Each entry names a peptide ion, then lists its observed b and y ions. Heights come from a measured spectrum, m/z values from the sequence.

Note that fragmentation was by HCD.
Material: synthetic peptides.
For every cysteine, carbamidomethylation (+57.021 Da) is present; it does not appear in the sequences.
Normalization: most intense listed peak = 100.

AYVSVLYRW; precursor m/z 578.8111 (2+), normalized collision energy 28
    205.097(5.3) y1
    235.108(62.1) b2
    334.176(12.6) b3
    361.198(5.7) y2
    368.711(0.9) y5++
    421.208(5.7) b4
    461.761(4.1) y7++
    520.277(2.3) b5
    524.262(24.4) y3
    633.361(1.1) b6
    637.346(45.1) y4
    736.414(23.4) y5
    823.446(100.0) y6
    922.515(56.0) y7
    952.525(6.6) b8
    1085.578(1.4) y8

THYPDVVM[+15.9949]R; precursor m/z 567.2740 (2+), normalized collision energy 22
    175.119(2.6) y1
    239.114(86.7) b2
    402.177(82.5) b3
    448.221(5.4) y7++
    516.750(11.9) y8++
    520.291(6.3) y4
    614.257(3.1) b5
    635.318(1.2) y5
    713.325(0.7) b6
    732.371(100.0) y6
    895.434(84.8) y7

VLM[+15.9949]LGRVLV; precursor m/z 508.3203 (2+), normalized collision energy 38
    118.086(10.0) y1
    213.160(33.6) b2
    231.170(6.4) y2
    343.705(7.8) b6++
    360.195(12.9) b3
    486.340(3.1) y4
    543.361(57.5) y5
    656.445(100.0) y6
    686.402(15.8) b6
    785.470(6.4) b7
    803.481(55.3) y7
    916.565(9.2) y8

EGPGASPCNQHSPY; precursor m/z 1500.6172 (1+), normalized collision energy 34
    279.134(49.3) y2
    366.166(24.1) y3
    412.183(4.7) b5
    499.215(24.4) b6
    503.225(50.9) y4
    631.283(7.3) y5
    745.326(15.9) y6
    756.298(8.6) b8
    870.341(24.0) b9
    905.357(9.2) y7
    998.400(23.8) b10
    1002.410(100.0) y8
    1089.442(57.5) y9
    1135.458(84.7) b11
    1222.491(97.1) b12
    1314.553(31.0) y12
    1371.575(12.8) y13

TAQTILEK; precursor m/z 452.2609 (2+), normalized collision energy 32
    147.113(39.3) y1
    173.092(100.0) b2
    251.665(2.2) y4++
    276.155(50.0) y2
    301.151(14.6) b3
    302.189(0.3) y5++
    366.219(3.4) y6++
    389.239(88.1) y3
    401.737(1.4) y7++
    402.198(4.1) b4
    502.324(31.3) y4
    515.282(1.2) b5
    603.371(72.3) y5
    628.366(0.6) b6
    731.430(66.7) y6
    802.467(23.8) y7

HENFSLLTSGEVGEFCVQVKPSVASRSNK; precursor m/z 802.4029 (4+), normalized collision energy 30
    147.113(20.4) y1
    261.156(41.3) y2
    267.109(13.5) b2
    471.738(15.3) b8++
    473.259(9.8) y9++
    615.252(17.2) b5
    631.660(12.2) y17+++
    662.358(13.1) y6
    780.420(25.2) y14++
    841.420(43.8) b7
    853.954(32.5) y15++
    918.475(19.5) y16++
    945.511(81.1) y9
    946.986(100.0) y17++
    996.520(38.7) y18++
    1061.042(12.9) y19++
    1073.606(50.2) y10
    1086.521(10.3) b10
    1089.552(35.9) y20++
    1133.068(11.2) y21++
    1183.592(12.0) y22++
    1215.564(24.0) b11

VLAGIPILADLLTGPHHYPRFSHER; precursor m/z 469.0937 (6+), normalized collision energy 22
    175.119(1.1) y1
    213.160(10.7) b2
    341.218(14.5) b4
    454.302(32.5) b5
    464.741(2.0) y7++
    488.241(5.5) y11+++
    507.248(19.3) y12+++
    540.931(100.0) y13+++
    551.355(21.3) b6
    578.625(57.0) y14+++
    614.802(4.4) y9++
    616.320(37.1) y15+++
    654.662(74.5) y16+++
    664.439(13.0) b7
    678.342(52.0) y17+++
    716.036(11.0) y18+++
    731.858(2.2) y11++
    753.731(2.3) y19+++
    760.369(5.9) y12++
    810.893(6.6) y13++
    867.435(1.9) y14++
    963.587(2.8) b10

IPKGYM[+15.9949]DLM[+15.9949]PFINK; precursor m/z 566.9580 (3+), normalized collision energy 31
    147.113(7.5) y1
    211.144(4.7) b2
    261.156(30.7) y2
    261.158(30.7) y4++
    309.684(21.9) y5++
    339.239(1.9) b3
    353.683(0.8) b6++
    374.240(19.0) y3
    383.202(6.7) y6++
    396.261(0.6) b4
    411.197(24.7) b7++
    439.744(1.3) y7++
    467.739(9.4) b8++
    521.308(9.9) y4
    541.256(3.9) b9++
    559.324(1.5) b5
    570.775(0.4) y9++
    589.783(0.5) b10++
    618.361(100.0) y5
    663.317(1.5) b11++
    706.359(3.3) b6
    744.865(3.8) y12++
    765.396(19.2) y6
    776.881(0.4) b13++
    793.391(28.9) y13++
    821.386(21.7) b7
    878.480(1.8) y7
    934.470(7.2) b8
    993.507(1.5) y8
    1081.506(2.7) b9
    1325.627(0.8) b11
    1360.628(1.4) y11

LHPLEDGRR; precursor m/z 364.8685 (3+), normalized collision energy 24
    175.119(4.4) y1
    194.624(7.8) y3++
    251.150(33.6) b2
    252.138(4.6) y4++
    316.659(2.8) y5++
    373.201(4.4) y6++
    388.242(4.1) y3
    421.728(100.0) y7++
    490.257(2.3) y8++
    503.268(6.9) y4
    632.311(2.6) y5
    705.357(0.2) b6
    745.395(0.3) y6

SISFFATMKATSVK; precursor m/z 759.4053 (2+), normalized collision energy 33
    147.113(34.2) y1
    201.123(95.3) b2
    246.181(11.0) y2
    288.155(49.4) b3
    333.213(13.8) y3
    434.261(18.3) y4
    435.224(5.9) b4
    468.763(9.8) y9++
    505.298(29.3) y5
    542.297(28.7) y10++
    582.292(6.4) b5
    615.831(22.8) y11++
    633.393(31.2) y6
    653.329(3.6) b6
    659.347(66.8) y12++
    715.889(2.7) y13++
    754.377(2.1) b7
    764.433(31.8) y7
    865.481(66.5) y8
    936.518(100.0) y9
    1013.512(2.3) b9
    1083.587(75.0) y10
    1185.597(2.5) b11
    1230.655(23.9) y11
    1272.629(2.1) b12
    1317.687(47.3) y12

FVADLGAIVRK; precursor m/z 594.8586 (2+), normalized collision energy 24
    147.113(6.5) y1
    247.144(56.3) b2
    303.214(7.6) y2
    318.181(11.8) b3
    378.758(5.0) y7++
    402.282(9.6) y3
    433.208(28.1) b4
    436.272(5.2) y8++
    471.790(55.1) y9++
    515.366(11.2) y4
    521.324(15.3) y10++
    546.292(14.2) b5
    586.404(10.2) y5
    603.314(4.5) b6
    643.425(72.4) y6
    674.351(4.6) b7
    756.509(31.6) y7
    787.435(3.2) b8
    871.536(27.0) y8
    886.503(1.8) b9
    942.573(100.0) y9
    1041.641(2.6) y10
    1042.604(4.9) b10

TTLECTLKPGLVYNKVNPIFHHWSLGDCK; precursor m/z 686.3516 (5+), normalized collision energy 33
    147.113(40.1) y1
    203.103(52.9) b2
    307.143(100.0) y2
    422.170(4.5) y3
    445.229(16.9) b4
    479.192(17.6) y4
    501.727(27.9) y8++
    570.256(7.1) y9++
    592.276(10.6) y5
    613.310(19.3) y15+++
    643.790(5.9) y10++
    651.325(7.7) y16+++
    679.308(29.3) y6
    705.679(7.7) y17+++
    738.702(6.1) y18+++
    748.859(23.8) y12++
    776.397(9.0) y19+++
    795.404(7.8) y20+++
    805.880(22.2) y13++
    809.435(5.8) b21+++
    827.755(29.2) y21+++
    855.414(16.4) y14++
    865.387(31.0) y7
    870.453(10.9) y22+++
    909.495(9.6) b16++
    919.462(10.9) y15++
    976.483(7.3) y16++
    1002.446(16.6) y8
    1058.015(9.2) y17++
    1139.505(9.3) y9
    1286.573(11.4) y10

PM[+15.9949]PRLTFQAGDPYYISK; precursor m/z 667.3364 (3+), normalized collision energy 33
    147.113(27.9) y1
    234.145(58.1) y2
    245.095(62.2) b2
    347.229(23.2) y3
    356.694(14.1) b6++
    385.708(24.0) y6++
    430.228(12.1) b7++
    494.258(43.9) b8++
    510.292(24.6) y4
    529.776(13.3) b9++
    615.800(33.2) b11++
    644.814(3.6) y11++
    664.327(5.9) b12++
    673.356(6.5) y5
    712.381(14.4) b6
    745.858(9.6) b13++
    770.408(100.0) y6
    859.449(26.9) b7
    878.457(52.9) y15++
    885.435(5.2) y7
    942.457(29.7) y8
    951.975(4.2) y16++
    987.508(38.9) b8
    1013.494(32.0) y9
    1058.545(4.6) b9
    1230.594(12.6) b11

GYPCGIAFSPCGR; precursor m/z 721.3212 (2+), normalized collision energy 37
    175.119(9.8) y1
    221.092(1.4) b2
    232.140(4.6) y2
    489.224(30.1) y4
    576.256(31.0) y5
    611.279(7.4) y11++
    723.324(50.3) y6
    794.361(100.0) y7
    907.445(16.5) y8
    964.467(77.3) y9
    1124.498(45.8) y10
    1221.550(20.8) y11